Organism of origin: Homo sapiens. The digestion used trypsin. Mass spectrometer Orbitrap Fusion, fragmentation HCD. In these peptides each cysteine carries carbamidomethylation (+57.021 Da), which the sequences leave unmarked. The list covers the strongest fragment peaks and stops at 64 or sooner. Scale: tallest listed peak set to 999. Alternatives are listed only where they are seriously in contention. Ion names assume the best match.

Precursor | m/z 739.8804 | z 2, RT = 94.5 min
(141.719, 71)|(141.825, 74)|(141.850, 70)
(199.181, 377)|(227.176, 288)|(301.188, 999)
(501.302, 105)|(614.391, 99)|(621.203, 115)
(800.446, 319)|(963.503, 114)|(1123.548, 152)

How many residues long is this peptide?
The peptide is 13 residues long.

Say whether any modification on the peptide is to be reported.
No modifications to list.

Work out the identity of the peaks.
301.188 [y3 +PGK], 501.302 [y5 +SL], 614.391 [y6 +L], 800.446 [y8 +AD], 1123.548 [y10 +CY], 227.176 [b2 +IL], 199.181 [a2]

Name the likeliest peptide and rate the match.
1. ILECYADLSLPGK: 0.99

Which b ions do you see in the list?
b2.